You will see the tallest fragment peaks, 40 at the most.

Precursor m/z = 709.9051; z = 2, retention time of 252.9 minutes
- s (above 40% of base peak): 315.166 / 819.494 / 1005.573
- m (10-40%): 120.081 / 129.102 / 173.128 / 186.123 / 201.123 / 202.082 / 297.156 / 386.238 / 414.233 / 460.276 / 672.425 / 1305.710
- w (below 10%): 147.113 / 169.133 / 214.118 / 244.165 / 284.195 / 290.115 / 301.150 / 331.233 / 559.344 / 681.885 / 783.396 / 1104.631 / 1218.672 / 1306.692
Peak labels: 1005.573 = y8, 315.166 = b3, 819.494 = y7, 386.238 = a4, 186.123 = NV-CO internal, 201.123 = b2, 672.425 = y6, 297.156 = b3-H2O, 460.276 = y4, 173.128 = a2, 120.081 = immonium F, 414.233 = b4, 202.082 = SN internal, 1305.710 = y11, 129.102 = y1-H2O, 559.344 = y5, 301.150 = SNV internal, 331.233 = y3, 1104.631 = y9, 1218.672 = y10, 147.113 = y1, 214.118 = NV internal
Peptide: ISNVWFLVEALK (prob. 95%)
Elemental formula: C69H107N15O17
Mass error: -0.9 ppm
Bond coverage: 10 of 11
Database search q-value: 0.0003
Protein match: ATP-dependent DNA helicase Rep (rep, Q88CB7)
Location: 503-514
Protein's organism: Pseudomonas putida

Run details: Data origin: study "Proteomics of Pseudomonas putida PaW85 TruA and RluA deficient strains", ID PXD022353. organism=Pseudomonas putida KT2440. Experimental condition: strain: PaW85 (KT2440 isogenic); material: whole cells; genotype: truA deletion; medium: M9 glucose + casamino acids; time: mid-log phase. The peptides result from digestion with trypsin. MS instrument: LTQ Orbitrap XL.